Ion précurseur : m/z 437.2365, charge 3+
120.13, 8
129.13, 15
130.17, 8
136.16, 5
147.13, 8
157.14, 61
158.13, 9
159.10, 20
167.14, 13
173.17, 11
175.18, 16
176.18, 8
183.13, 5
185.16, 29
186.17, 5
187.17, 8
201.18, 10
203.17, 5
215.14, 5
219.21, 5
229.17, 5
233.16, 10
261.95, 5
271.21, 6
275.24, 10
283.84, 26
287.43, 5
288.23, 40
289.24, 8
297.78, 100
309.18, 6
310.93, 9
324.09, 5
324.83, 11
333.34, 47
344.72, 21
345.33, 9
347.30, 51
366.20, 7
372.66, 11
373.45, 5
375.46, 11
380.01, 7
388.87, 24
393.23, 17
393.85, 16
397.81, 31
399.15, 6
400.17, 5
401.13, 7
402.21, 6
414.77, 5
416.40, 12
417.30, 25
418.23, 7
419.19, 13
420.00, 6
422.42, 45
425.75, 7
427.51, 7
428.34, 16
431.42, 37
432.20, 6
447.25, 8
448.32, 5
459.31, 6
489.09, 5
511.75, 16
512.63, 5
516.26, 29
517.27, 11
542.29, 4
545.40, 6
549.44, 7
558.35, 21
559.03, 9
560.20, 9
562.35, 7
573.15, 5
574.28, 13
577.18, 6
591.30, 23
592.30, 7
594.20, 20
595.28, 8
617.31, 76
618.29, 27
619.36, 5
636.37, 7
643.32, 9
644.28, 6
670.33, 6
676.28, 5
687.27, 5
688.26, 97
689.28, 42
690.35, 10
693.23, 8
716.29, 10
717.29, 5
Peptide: [Carbamidomethyl]-HRNEVTVELR
ID confidence: leaning
Other candidates: H[Carbamidomethyl]RNEVTVELR - doubtful
Protein match: Importin subunit alpha-4 (Kpna3, O35344) | Organism: Mus musculus | Precursor neutral mass: 1308.688 Da
Fragment ions, taking the likeliest candidate: 157.14: y1-H2O; 175.18: y1; 233.16: b3^2+; 288.23: y2; 297.78: b4^2+; 309.18: y5^2+; 347.30: b5^2+; 397.81: b6^2+; 399.15: y3-H2O; 417.30: y3; 418.23: y3 13C; 431.42: parent-H2O^3+; 511.75: b8^2+; 516.26: y4; 517.27: y4 13C; 558.35: y9^2+; 577.18: b4-NH3; 594.20: b4; 595.28: b4 13C; 617.31: y5; 618.29: y5 13C; 693.23: b5; 716.29: y6; 717.29: y6 13C

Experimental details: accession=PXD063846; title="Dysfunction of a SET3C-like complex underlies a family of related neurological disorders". The sample was obtained from Mus musculus. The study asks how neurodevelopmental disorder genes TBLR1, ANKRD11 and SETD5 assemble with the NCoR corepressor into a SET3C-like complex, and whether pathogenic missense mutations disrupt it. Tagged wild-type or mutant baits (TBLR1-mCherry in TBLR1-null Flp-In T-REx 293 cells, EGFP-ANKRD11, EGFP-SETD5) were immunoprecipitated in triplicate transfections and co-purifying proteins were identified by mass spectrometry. Conditions of this sample: material: cells; treatment: bait: wild-type EGFP-ANKRD11. The enzyme used for digestion was trypsin. Peptide fragmentation: HCD. Fragments were measured at unit resolution, so match them within 0.5 m/z.